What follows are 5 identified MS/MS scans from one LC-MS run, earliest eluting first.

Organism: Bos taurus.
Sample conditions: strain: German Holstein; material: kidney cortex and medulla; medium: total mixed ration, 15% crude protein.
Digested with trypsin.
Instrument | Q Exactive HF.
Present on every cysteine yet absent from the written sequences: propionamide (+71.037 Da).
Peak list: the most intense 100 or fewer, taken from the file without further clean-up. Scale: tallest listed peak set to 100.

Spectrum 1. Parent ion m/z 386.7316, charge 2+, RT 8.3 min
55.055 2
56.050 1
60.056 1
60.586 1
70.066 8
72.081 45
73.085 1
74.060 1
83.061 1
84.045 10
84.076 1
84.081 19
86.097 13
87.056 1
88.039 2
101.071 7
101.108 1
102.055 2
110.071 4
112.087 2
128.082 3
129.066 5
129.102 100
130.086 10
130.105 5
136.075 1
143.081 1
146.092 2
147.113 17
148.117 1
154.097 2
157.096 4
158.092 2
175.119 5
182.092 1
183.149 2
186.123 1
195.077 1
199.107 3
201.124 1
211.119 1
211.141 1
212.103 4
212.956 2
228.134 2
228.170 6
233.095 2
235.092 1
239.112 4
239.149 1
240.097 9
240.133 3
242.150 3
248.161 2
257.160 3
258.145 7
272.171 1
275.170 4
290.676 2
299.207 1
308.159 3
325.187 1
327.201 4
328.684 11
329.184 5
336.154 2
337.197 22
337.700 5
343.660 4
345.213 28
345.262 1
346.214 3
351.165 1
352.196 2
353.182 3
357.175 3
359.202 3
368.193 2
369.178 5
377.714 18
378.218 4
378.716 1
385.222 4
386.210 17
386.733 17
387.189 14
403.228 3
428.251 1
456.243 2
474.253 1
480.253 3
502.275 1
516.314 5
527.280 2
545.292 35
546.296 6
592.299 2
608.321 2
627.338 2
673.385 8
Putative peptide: VKAEPTK - firm
Backbone bonds with an ion: 6 of 6; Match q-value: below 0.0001; Residues the ladder does not order: none
Matched peaks: 70.066 (Imm-P) | 72.081 (Imm-V) | 73.085 (Imm-V iso1) | 74.060 (Imm-T) | 84.045 (Imm-E-H2O) | 84.081 (Imm-K-NH3) | 101.108 (Imm-K) | 102.055 (Imm-E) | 129.102 (y1-H2O+) | 130.086 (y1-NH3+) | 130.105 (y1-H2O+ iso1) | 147.113 (y1+) | 148.117 (y1+ iso1) | 211.141 (b2-NH3+) | 228.170 (b2+) | 248.161 (y2+) | 299.207 (b3+) | 327.201 (y3-H2O+) | 328.684 (y6-NH3++) | 329.184 (int(KAE)) | 337.197 (y6++) | 337.700 (y6++ iso1) | 345.213 (y3+) | 346.214 (y3+ iso1) | 386.733 (precursor++) | 428.251 (b4+) | 456.243 (y4-H2O+) | 474.253 (y4+) | 527.280 (y5-H2O+) | 545.292 (y5+) | 546.296 (y5+ iso1) | 673.385 (y6+)

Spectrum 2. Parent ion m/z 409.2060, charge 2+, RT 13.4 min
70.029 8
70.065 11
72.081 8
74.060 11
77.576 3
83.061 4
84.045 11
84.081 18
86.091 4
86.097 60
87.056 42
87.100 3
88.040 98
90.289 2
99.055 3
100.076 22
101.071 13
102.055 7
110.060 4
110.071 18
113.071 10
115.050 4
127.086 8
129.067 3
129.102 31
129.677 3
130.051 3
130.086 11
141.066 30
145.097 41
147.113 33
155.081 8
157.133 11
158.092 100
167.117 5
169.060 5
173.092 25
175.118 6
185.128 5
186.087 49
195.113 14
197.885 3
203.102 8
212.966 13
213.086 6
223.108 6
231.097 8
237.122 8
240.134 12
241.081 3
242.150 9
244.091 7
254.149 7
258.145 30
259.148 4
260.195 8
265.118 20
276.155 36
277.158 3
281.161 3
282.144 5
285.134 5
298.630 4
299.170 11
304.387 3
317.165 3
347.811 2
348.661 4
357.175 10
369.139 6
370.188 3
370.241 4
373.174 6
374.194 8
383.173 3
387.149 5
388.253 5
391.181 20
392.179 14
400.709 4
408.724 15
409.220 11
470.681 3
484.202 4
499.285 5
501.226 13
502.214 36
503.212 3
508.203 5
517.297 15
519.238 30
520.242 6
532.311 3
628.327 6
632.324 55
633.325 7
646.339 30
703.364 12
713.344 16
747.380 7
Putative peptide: NALQDEK - firm
Backbone bonds with an ion: 6 of 6; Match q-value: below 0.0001; Residues the ladder does not order: none
Matched peaks: 84.045 (Imm-E-H2O) | 84.081 (Imm-K-NH3) | 86.097 (Imm-L/I) | 87.056 (a1+) | 87.100 (Imm-L/I iso1) | 88.040 (Imm-D) | 101.071 (Imm-Q) | 102.055 (Imm-E) | 129.102 (y1-H2O+) | 130.086 (y1-NH3+) | 147.113 (y1+) | 157.133 (int(AL-CO)) | 158.092 (a2+) | 169.060 (b2-NH3+) | 185.128 (int(AL)) | 186.087 (b2+) | 242.150 (int(LQ)) | 244.091 (int(QD)) | 258.145 (y2-H2O+) | 259.148 (y2-H2O+ iso1) | 276.155 (y2+) | 277.158 (y2+ iso1) | 281.161 (b3-H2O+) | 282.144 (b3-NH3+) | 299.170 (b3+) | 357.175 (int(LQD)) | 373.174 (y3-H2O+) | 391.181 (y3+) | 501.226 (y4-H2O+) | 502.214 (y4-NH3+) | 519.238 (y4+) | 520.242 (y4+ iso1) | 632.324 (y5+) | 633.325 (y5+ iso1) | 703.364 (y6+)

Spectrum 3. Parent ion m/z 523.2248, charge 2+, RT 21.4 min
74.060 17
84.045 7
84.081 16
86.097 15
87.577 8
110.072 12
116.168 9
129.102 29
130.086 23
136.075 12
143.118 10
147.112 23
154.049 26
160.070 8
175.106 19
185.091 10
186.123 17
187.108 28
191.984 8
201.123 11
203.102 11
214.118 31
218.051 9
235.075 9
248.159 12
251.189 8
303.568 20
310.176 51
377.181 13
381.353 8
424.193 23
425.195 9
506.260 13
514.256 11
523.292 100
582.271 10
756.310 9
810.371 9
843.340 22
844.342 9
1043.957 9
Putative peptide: TTSCCFGGK - firm
Backbone bonds with an ion: 4 of 8; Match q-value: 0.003; Residues the ladder does not order: C5-G8
Matched peaks: 74.060 (a1+) | 84.081 (Imm-K-NH3) | 129.102 (y1-H2O+) | 130.086 (y1-NH3+) | 147.112 (y1+) | 175.106 (a2+) | 185.091 (b2-H2O+) | 186.123 (y2-H2O+) | 187.108 (y2-NH3+) | 203.102 (b2+) | 582.271 (y5+) | 756.310 (y6+) | 843.340 (y7+) | 844.342 (y7+ iso1)

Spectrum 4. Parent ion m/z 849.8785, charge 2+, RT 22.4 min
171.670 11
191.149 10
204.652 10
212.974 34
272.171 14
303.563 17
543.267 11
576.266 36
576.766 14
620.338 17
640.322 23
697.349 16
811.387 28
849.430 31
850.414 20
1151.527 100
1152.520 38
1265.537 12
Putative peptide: TSSASNPQDGGGPPCPR - good
Backbone bonds with an ion: 6 of 16; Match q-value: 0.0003; Residues the ladder does not order: T1-N6, P7-D9, P14-C15, P16-R17
Matched peaks: 272.171 (y2+) | 543.267 (y4+) | 576.266 (y11++) | 576.766 (y11++ iso1) | 640.322 (y5+) | 697.349 (y6+) | 811.387 (y8+) | 1151.527 (y11+) | 1152.520 (y11+ iso1)

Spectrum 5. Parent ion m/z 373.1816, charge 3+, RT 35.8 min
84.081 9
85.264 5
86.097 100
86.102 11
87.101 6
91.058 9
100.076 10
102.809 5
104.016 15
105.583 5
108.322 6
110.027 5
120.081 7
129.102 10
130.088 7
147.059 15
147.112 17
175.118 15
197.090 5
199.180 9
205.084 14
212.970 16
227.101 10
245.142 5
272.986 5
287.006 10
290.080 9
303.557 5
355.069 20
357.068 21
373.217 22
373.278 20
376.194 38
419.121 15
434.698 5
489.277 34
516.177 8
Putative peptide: CDEPILSNR - firm
Backbone bonds with an ion: 6 of 8; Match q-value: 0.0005; Residues the ladder does not order: C1-D2, S7-N8
Matched peaks: 86.097 (Imm-L/I) | 87.101 (Imm-L/I iso1) | 147.059 (a1+) | 175.118 (y1+) | 227.101 (int(EP)) | 245.142 (y4++) | 290.080 (b2+) | 376.194 (y3+) | 419.121 (b3+) | 489.277 (y4+) | 516.177 (b4+)